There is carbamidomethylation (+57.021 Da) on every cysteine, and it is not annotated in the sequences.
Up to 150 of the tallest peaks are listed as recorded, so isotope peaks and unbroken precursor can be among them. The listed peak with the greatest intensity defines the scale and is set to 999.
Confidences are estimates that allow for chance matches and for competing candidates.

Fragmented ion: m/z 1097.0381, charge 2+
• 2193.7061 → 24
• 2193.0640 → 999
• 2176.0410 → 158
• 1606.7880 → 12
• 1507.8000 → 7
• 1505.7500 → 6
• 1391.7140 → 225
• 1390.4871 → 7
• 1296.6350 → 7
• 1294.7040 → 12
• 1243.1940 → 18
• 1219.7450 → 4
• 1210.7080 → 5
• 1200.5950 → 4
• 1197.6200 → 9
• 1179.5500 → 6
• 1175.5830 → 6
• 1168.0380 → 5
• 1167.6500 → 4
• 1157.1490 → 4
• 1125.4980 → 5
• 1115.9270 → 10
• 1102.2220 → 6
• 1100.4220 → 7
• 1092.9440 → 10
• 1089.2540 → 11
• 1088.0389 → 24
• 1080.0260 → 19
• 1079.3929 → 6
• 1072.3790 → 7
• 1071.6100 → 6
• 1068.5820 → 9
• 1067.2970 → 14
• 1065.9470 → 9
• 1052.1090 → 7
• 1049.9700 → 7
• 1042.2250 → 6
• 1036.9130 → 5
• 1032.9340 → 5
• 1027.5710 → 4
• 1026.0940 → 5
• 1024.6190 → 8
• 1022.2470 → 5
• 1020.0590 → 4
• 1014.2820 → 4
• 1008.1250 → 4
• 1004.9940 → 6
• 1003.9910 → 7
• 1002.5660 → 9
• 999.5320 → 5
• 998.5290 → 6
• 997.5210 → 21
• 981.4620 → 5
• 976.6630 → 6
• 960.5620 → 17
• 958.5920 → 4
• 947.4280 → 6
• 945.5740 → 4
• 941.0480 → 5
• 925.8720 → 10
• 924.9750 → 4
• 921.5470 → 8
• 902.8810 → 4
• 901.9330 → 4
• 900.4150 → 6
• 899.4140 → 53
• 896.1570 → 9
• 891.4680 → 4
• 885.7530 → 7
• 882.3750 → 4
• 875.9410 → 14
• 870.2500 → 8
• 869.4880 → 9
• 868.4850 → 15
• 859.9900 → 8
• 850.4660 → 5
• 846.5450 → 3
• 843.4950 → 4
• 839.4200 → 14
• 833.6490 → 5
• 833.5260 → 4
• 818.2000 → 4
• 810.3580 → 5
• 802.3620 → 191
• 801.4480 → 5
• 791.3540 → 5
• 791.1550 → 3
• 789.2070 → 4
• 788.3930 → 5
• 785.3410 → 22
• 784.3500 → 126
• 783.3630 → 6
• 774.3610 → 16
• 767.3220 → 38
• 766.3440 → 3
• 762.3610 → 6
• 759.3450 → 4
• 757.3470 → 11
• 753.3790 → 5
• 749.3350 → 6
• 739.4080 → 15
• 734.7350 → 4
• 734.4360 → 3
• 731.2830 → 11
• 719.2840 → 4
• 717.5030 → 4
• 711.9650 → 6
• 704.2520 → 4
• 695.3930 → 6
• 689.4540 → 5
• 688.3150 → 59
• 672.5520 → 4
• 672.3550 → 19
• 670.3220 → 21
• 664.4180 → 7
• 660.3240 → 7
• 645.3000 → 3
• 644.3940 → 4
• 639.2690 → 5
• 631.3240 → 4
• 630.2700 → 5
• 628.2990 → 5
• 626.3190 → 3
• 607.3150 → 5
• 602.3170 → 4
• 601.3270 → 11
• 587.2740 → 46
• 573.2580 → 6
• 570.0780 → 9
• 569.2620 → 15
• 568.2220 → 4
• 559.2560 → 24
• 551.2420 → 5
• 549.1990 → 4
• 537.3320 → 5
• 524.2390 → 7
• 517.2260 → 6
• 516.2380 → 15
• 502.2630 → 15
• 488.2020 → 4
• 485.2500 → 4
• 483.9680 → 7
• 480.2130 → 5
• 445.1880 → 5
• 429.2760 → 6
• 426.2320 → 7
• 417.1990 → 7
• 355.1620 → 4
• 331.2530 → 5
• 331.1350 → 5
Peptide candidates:
1. TEDVAATNPPEAEPVAVEEPK [90%]
Theoretical neutral mass: 2192.0485 Da
Backbone bonds with an ion: 13 of 20
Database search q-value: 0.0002
Order taken from the database: T1-V4, P14-V15, E18-K21
Annotated peaks: 502.26 [y4]; 601.33 [y5 +V]; 672.36 [y6 +A]; 868.49 [y8 +PV]; 997.52 [y9 +E]; 1068.58 [y10 +A]; 1197.62 [y11 +E]; 1391.71 [y13 +PP]; 1505.75 [y14 +N]; 753.38 [y14^2]; 1606.79 [y15 +T]; 839.42 [y16^2 +A]; 445.19 [b4]; 516.24 [b5 +A]; 587.27 [b6 +A]; 688.32 [b7 +T]; 802.36 [b8 +N]; 899.41 [b9 +P]; 1125.50 [b11 +PE]; 850.47 [y8-H2O]; 569.26 [b6-H2O]; 784.35 [b8-H2O]; 785.34 [b8-NH3]; 882.38 [b9-NH3]; 417.20 [a4]; 660.32 [a7]; 774.36 [a8]; 1088.04 [precursor-H2O^2]; 2193.06 [precursor]; 524.24 [internal PPEAE]; 869.49 [y8+i]; 900.42 [b9+i]; 998.53 [y9+i]; 999.53 [y9+2i]

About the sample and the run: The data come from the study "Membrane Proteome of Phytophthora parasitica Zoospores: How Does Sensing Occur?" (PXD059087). Sample origin: Phytophthora nicotianae. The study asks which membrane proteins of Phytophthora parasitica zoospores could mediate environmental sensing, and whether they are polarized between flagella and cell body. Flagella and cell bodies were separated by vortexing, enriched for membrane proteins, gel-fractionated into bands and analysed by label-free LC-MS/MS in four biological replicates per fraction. Experimental condition: material: zoospore flagella membrane fraction; time: zoospore stage; medium: V8 liquid medium, then 2% water agar for 7 days, zoospores released in water; extract: membrane-enriched (Mem-PER), SDS-PAGE gel band in-gel tryptic digest. Proteins were digested with trypsin. Recorded on timsTOF Pro.